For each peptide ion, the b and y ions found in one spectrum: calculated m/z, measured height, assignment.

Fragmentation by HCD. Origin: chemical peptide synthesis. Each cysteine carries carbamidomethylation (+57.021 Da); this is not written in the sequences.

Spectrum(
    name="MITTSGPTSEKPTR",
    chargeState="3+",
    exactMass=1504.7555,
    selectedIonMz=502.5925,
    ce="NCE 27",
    mz=[245.132, 346.180, 373.219, 458.248, 486.759, 501.314, 530.275, 580.799, 630.357, 631.323, 687.865, 717.389, 915.489, 972.511, 1059.543],
    rel=[12, 2, 4, 4, 10, 2, 21, 19, 1, 100, 11, 2, 2, 2, 4],
    annotation=["b2", "b3", "y3", "y8++", "y9++", "y4", "y10++", "y11++", "y5", "y12++", "y13++", "y6", "y8", "y9", "y10"]
)

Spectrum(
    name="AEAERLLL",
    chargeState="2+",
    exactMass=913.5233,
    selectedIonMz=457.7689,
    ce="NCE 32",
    mz=[132.102, 201.087, 245.186, 422.250, 514.371, 557.268, 643.414, 670.352, 714.451, 783.436, 843.493],
    rel=[16, 30, 12, 4, 6, 11, 13, 15, 100, 12, 10],
    annotation=["y1", "b2", "y2", "y7++", "y4", "b5", "y5", "b6", "y6", "b7", "y7"]
)

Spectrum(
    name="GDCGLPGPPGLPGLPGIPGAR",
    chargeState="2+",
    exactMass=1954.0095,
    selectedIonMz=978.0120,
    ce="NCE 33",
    mz=[175.119, 333.086, 390.108, 400.230, 467.777, 503.192, 570.336, 600.245, 601.356, 649.883, 657.266, 667.389, 678.393, 726.920, 754.319, 780.473, 783.462, 837.494, 934.547, 1021.477, 1047.631, 1104.652, 1201.705, 1288.635, 1298.758, 1355.779, 1452.832],
    rel=[3, 4, 8, 38, 2, 12, 2, 2, 2, 90, 3, 44, 6, 48, 1, 2, 2, 4, 100, 6, 4, 7, 21, 2, 13, 9, 46],
    annotation=["y1", "b3", "b4", "y4", "y10++", "b5", "y6", "b6", "y13++", "y14++", "b7", "y7", "y15++", "y16++", "b8", "y8", "y17++", "y9", "y10", "b11", "y11", "y12", "y13", "b14", "y14", "y15", "y16"]
)

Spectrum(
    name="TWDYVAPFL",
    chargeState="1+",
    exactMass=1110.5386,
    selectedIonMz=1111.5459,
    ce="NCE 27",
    mz=[279.170, 288.134, 376.223, 403.161, 447.260, 566.225, 665.293, 736.330],
    rel=[19, 24, 100, 67, 68, 36, 18, 17],
    annotation=["y2", "b2", "y3", "b3", "y4", "b4", "b5", "b6"]
)

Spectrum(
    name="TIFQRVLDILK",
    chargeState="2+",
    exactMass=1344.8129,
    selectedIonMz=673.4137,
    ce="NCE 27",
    mz=[147.113, 215.139, 260.197, 373.281, 487.277, 488.308, 543.819, 566.348, 600.361, 601.392, 622.890, 646.367, 700.460, 745.436, 856.561, 858.520, 973.547, 984.620, 1086.631, 1131.688, 1199.715],
    rel=[47, 13, 37, 73, 17, 11, 11, 19, 2, 3, 2, 4, 3, 4, 2, 11, 100, 3, 51, 14, 47],
    annotation=["y1", "b2", "y2", "y3", "b8++", "y4", "b9++", "y9++", "b10++", "y5", "y10++", "b5", "y6", "b6", "y7", "b7", "b8", "y8", "b9", "y9", "b10"]
)

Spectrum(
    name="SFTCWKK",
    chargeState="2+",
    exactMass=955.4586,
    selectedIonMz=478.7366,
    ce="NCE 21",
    mz=[147.113, 235.108, 275.208, 336.155, 361.686, 435.221, 461.287, 496.186, 621.318, 682.265, 722.365, 810.360, 869.434],
    rel=[17, 40, 4, 6, 23, 20, 5, 3, 19, 4, 100, 3, 2],
    annotation=["y1", "b2", "y2", "b3", "y5++", "y6++", "y3", "b4", "y4", "b5", "y5", "b6", "y6"]
)

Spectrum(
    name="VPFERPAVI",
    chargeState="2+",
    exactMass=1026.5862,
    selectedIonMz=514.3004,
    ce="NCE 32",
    mz=[132.102, 197.128, 231.170, 399.219, 448.753, 464.766, 555.361, 629.341, 684.404, 797.430, 831.472, 896.499, 928.525],
    rel=[12, 8, 4, 28, 2, 100, 6, 1, 30, 23, 72, 4, 33],
    annotation=["y1", "b2", "y2", "b7++", "b8++", "y8++", "y5", "b5", "y6", "b7", "y7", "b8", "y8"]
)

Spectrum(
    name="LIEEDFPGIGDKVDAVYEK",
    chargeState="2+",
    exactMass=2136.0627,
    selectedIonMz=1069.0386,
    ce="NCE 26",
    mz=[147.113, 227.175, 276.155, 356.218, 439.219, 538.287, 600.288, 609.324, 695.864, 724.351, 747.356, 769.398, 826.912, 891.433, 951.515, 955.955, 995.986, 1012.497, 1014.514, 1066.542, 1123.563, 1236.647, 1293.668, 1390.721, 1528.753, 1537.790, 1652.817, 1698.859, 1861.922, 1910.902],
    rel=[6, 10, 9, 5, 24, 6, 20, 20, 16, 10, 19, 38, 11, 18, 7, 33, 6, 7, 10, 5, 34, 5, 10, 100, 11, 11, 7, 15, 5, 6],
    annotation=["y1", "b2", "y2", "b3", "y3", "y4", "b5", "y5", "y13++", "y6", "b6", "y14++", "y15++", "y16++", "y8", "y17++", "b18++", "y18++", "b9", "y9", "y10", "y11", "y12", "y13", "b14", "y14", "y15", "b16", "b17", "y17"]
)

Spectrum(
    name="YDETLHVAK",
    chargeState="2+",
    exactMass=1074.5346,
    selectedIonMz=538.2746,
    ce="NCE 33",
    mz=[147.113, 218.150, 279.098, 317.218, 334.708, 380.169, 399.229, 408.140, 454.277, 456.743, 509.188, 567.361, 622.272, 668.409, 759.331, 797.452, 858.399, 912.479, 929.436],
    rel=[48, 35, 87, 32, 3, 3, 7, 14, 60, 13, 5, 35, 3, 54, 14, 76, 7, 100, 5],
    annotation=["y1", "y2", "b2", "y3", "y6++", "b6++", "y7++", "b3", "y4", "y8++", "b4", "y5", "b5", "y6", "b6", "y7", "b7", "y8", "b8"]
)

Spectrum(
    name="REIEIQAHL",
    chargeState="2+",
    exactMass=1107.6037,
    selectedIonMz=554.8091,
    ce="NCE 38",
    mz=[132.102, 264.642, 269.161, 340.198, 385.214, 399.235, 528.278, 641.362, 769.420, 840.457],
    rel=[9, 5, 82, 14, 4, 8, 79, 54, 100, 98],
    annotation=["y1", "b4++", "y2", "y3", "b6++", "b3", "b4", "b5", "b6", "b7"]
)

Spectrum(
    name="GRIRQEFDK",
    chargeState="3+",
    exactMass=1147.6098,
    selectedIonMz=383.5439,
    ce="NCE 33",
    mz=[147.113, 214.130, 242.161, 262.140, 306.190, 327.214, 370.712, 409.208, 444.246, 468.251, 483.315, 501.759, 740.416],
    rel=[31, 12, 14, 10, 16, 3, 97, 5, 17, 6, 9, 100, 2],
    annotation=["y1", "b2", "b4++", "y2", "b5++", "b3", "b6++", "y3", "b7++", "y7++", "b4", "b8++", "b6"]
)

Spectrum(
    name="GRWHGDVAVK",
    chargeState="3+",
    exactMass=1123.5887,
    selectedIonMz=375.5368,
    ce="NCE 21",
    mz=[147.113, 246.181, 269.138, 297.648, 317.218, 355.162, 363.201, 404.696, 416.287, 440.215, 456.240, 489.749, 531.314, 537.268, 588.335, 709.316, 808.385, 879.422],
    rel=[25, 4, 22, 8, 5, 31, 2, 40, 8, 100, 2, 16, 5, 4, 24, 3, 2, 20],
    annotation=["y1", "y2", "b4++", "b5++", "y3", "b6++", "y7++", "b7++", "y4", "b8++", "y8++", "b9++", "y5", "b4", "y6", "b6", "b7", "b8"]
)

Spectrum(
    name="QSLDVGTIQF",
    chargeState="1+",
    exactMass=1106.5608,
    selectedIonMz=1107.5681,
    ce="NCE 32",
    mz=[166.086, 216.098, 294.145, 329.182, 407.229, 444.209, 543.277, 664.366, 701.346, 779.393, 814.430, 942.489],
    rel=[7, 38, 75, 30, 11, 100, 41, 9, 29, 14, 14, 5],
    annotation=["y1", "b2", "y2", "b3", "y3", "b4", "b5", "y6", "b7", "y7", "b8", "b9"]
)